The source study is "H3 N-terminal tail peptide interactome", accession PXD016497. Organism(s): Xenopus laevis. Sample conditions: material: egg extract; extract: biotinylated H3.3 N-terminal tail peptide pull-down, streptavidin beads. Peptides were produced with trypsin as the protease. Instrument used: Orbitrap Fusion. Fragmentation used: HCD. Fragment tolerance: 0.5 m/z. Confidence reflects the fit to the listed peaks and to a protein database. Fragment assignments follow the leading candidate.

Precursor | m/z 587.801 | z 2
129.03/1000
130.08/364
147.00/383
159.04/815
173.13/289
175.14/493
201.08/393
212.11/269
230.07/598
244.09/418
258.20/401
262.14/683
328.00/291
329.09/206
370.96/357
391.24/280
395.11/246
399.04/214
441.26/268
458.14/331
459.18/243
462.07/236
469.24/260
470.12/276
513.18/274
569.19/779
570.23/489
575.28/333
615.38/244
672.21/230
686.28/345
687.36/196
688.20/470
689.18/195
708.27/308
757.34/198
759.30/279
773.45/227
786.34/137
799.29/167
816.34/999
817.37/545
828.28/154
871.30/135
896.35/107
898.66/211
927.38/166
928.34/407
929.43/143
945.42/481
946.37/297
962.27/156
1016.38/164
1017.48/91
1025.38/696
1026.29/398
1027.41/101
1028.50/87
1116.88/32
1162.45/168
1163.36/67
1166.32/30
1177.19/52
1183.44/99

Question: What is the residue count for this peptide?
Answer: It contains 12 residues.

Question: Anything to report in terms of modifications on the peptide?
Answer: None to report.

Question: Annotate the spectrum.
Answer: 147.00 = y1 | 462.07 = y4 | 575.28 = y5 | 688.20 = y6 | 759.30 = y7 | 816.34 = y8 | 945.42 = y9 | 1016.38 = y10 | 159.04 = b2 | 230.07 = b3 | 828.28 = b9 | 129.03 = y1-H2O | 201.08 = y2-NH3 | 927.38 = y9-H2O | 212.11 = b3-H2O | 469.24 = b6-H2O | 689.18 = y6 iso1 | 817.37 = y8 iso1 | 946.37 = y9 iso1 | 1017.48 = y10 iso1

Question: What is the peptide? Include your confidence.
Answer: TGAEGALLDEAK 99%

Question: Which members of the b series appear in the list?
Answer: b2, b3 and b9.

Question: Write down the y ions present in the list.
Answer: y1, y4, y5, y6, y7, y8, y9 and y10.

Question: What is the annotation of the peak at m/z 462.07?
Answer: The m/z 462.07 peak is y4, meaning the last 4 residues (DEAK), charge 1+.

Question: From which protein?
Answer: Kinesin-like protein (KHC, A5XAW2), residues 241 to 252 (other genes whose proteins hold it: 1).